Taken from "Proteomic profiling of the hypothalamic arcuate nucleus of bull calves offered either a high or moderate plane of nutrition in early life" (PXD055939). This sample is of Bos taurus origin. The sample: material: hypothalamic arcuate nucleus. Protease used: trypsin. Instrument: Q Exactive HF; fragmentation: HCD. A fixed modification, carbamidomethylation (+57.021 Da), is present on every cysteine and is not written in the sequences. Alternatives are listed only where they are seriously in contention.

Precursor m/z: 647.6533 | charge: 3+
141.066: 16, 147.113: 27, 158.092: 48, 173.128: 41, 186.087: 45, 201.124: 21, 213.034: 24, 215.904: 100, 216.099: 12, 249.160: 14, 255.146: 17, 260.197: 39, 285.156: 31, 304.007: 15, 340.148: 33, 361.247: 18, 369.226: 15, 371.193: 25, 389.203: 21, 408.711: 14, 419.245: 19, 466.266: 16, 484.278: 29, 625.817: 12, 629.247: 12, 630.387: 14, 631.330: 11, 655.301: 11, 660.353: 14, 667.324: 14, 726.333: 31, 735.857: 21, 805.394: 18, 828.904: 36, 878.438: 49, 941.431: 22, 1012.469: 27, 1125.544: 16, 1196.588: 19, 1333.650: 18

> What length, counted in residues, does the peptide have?
It has 18 residues.

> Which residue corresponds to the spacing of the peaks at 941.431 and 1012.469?
For a gap of 71.038, the match is alanine (A), with residue mass 71.037.

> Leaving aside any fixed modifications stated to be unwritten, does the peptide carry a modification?
Modifications to report: none.

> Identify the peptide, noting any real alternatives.
NAVSVHHALASQATDYEK
Certainty: confident

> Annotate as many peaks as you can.
| m/z | ion |
|---|---|
| 147.113 | y(1) |
| 158.092 | a(2) |
| 186.087 | b(2) |
| 216.099 | internal SQ |
| 285.156 | b(3) |
| 408.711 | b(8)(2+) |
| 655.301 | y(5) |
| 667.324 | y(12)(2+) |
| 726.333 | y(6) |
| 735.857 | y(13)(2+) |
| 828.904 | y(15)(2+) |
| 878.438 | y(16)(2+) |
| 941.431 | y(8) |
| 1012.469 | y(9) |
| 1125.544 | y(10) |
| 1196.588 | y(11) |
| 1333.650 | y(12) |